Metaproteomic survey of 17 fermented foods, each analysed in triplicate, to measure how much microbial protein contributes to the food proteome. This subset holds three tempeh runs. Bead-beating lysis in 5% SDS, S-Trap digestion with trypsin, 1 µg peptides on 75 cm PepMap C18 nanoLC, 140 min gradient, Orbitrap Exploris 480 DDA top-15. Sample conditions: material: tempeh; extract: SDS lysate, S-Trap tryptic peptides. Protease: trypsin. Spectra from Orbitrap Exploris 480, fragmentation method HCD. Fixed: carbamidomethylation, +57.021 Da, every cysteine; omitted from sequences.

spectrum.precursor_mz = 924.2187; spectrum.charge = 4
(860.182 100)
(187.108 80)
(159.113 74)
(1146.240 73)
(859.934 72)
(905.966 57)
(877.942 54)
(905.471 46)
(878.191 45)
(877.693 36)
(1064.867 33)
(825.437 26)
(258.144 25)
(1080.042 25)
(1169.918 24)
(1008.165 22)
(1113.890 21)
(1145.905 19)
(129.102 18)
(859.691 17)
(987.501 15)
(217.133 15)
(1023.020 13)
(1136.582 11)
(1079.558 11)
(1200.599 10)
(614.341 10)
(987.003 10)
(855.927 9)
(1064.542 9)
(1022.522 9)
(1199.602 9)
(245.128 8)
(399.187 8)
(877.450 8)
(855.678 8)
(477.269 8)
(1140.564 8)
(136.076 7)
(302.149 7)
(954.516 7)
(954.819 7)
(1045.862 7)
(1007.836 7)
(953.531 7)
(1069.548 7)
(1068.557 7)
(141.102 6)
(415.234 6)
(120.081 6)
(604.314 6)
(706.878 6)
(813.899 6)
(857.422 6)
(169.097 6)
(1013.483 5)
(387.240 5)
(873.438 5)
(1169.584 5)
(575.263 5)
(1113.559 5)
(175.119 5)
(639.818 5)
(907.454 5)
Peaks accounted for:
* 120.081 = F immonium
* 136.076 = Y immonium
* 159.113 = a2+
* 169.097 = b2-H2O+
* 175.119 = y1+
* 187.108 = b2+
* 258.144 = b3+
* 302.149 = int(PFG)
* 399.187 = int(PSVD)
* 415.234 = int(VAPF)
* 477.269 = y8++
* 575.263 = int(PFGLC)
* 614.341 = y5+
* 825.437 = y7+
* 905.471 = y16++
* 905.966 = y16++ isotope
* 953.531 = y8+
* 987.003 = y17++
* 987.501 = y17++ isotope
* 1007.836 = y26+++
* 1008.165 = y26+++ isotope
* 1022.522 = y18++
* 1023.020 = y18++ isotope
* 1068.557 = y9+
* 1113.559 = y29+++
* 1113.890 = y29+++ isotope
* 1145.905 = y30+++
* 1146.240 = y30+++ isotope
* 1169.584 = y31+++
* 1169.918 = y31+++ isotope
* 1199.602 = y10+
* 1200.599 = y10+ isotope
Call: SVAPFGLCFNSNKINAYPSVDLVMDKPNGPVWR picked at isotope +1 [30%]; SVAPFGLCFNSNKIN(deam)AYPSVDLVMDKPNGPVWR [30%]
A deamidated peptide is hard to tell from a heavier isotope of the unmodified one.
Measured neutral mass: 3692.846 Da (M+1 peak)